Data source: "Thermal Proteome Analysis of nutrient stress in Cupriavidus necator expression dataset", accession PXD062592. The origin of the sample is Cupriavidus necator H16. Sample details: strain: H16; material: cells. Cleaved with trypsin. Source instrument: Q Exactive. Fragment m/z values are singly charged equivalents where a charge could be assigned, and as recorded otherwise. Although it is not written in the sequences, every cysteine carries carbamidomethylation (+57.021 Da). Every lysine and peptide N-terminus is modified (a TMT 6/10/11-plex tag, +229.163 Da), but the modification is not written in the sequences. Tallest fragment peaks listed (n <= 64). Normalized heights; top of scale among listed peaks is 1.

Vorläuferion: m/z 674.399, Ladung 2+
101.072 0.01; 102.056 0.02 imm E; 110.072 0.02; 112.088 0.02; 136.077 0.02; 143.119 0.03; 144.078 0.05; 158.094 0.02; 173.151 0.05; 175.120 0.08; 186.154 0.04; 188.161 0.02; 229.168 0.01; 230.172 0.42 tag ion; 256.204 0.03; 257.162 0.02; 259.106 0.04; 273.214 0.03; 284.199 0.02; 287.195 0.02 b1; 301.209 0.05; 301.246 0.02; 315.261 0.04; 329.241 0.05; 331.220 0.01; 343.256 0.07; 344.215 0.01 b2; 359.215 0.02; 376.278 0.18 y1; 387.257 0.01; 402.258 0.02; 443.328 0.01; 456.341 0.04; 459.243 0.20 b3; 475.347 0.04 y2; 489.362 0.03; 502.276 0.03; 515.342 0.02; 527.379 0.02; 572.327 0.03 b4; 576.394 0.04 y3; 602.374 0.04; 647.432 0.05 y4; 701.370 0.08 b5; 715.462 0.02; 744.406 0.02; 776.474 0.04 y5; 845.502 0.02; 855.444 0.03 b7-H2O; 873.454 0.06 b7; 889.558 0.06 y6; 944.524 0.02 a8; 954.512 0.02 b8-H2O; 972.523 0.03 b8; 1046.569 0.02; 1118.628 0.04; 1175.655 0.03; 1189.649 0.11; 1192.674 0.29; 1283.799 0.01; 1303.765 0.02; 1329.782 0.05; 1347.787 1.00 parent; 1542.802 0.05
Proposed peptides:
1) GGDIEATVK, 99%
Modifications: only the fixed ones; Elemental formula: C53[13C]8H104N12[15N]2O19; Theoretical neutral mass: 1346.7811 Da; Intensity explained: 59%; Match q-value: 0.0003; Protein: Orotidine 5'-phosphate decarboxylase (pyrF, Q0K6Y9); Location: 216-224; Protein's organism: Cupriavidus necator; Specificity: one end was not made by the enzyme; Order not fixed by the main ion series: none